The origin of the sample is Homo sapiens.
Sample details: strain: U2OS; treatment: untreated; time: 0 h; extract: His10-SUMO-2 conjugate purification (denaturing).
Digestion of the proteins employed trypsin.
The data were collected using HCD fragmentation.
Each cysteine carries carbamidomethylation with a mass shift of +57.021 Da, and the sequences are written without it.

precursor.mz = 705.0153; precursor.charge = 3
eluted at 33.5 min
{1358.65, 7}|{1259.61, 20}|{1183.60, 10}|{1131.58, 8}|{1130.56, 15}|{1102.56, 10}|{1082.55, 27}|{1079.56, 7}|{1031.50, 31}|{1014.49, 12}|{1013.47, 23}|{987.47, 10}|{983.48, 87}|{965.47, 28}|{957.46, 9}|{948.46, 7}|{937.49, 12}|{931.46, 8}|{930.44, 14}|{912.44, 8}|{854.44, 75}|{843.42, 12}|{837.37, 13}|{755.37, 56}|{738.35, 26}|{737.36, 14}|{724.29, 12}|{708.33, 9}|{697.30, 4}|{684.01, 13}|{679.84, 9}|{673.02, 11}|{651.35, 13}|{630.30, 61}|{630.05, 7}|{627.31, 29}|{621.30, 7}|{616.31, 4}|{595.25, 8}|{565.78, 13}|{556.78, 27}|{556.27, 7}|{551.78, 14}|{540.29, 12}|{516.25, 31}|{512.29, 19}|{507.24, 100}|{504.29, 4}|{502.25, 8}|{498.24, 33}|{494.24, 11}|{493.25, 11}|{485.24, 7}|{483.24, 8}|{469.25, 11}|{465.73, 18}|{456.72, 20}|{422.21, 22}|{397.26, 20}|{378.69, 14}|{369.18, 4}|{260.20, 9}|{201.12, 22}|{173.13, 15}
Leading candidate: VTFRHDSSTVEVQDDHIK
Reliability: 99%
PTMs: none; Error: +0.2 ppm; Bond coverage: 13 of 17; Precursor neutral mass: 2112.024 Da; Residues the ladder does not order: V1-T2, F3-R4, H5-D6, I17-K18
Fragment assignments:
m/z 260.20: y2
m/z 397.26: y3
m/z 512.29: y4
m/z 627.31: y5
m/z 755.37: y6
m/z 854.44: y7
m/z 983.48: y8
m/z 1082.55: y9
m/z 1183.60: y10
m/z 201.12: b2
m/z 504.29: b4
m/z 378.69: b6++
m/z 843.42: b7
m/z 422.21: b7++
m/z 930.44: b8
m/z 465.73: b8++
m/z 1031.50: b9
m/z 516.25: b9++
m/z 1130.56: b10
m/z 565.78: b10++
m/z 1259.61: b11
m/z 630.30: b11++
m/z 1358.65: b12
m/z 679.84: b12++
m/z 737.36: y6-H2O
m/z 738.35: y6-NH3
m/z 369.18: y6-H2O++
m/z 965.47: y8-H2O
m/z 483.24: y8-H2O++
m/z 948.46: y16-NH3++
m/z 912.44: b8-H2O
m/z 456.72: b8-H2O++
m/z 1013.47: b9-H2O
m/z 507.24: b9-H2O++
m/z 556.78: b10-H2O++
m/z 621.30: b11-H2O++
m/z 173.13: a2
m/z 1102.56: a10
m/z 556.27: int(FRHD)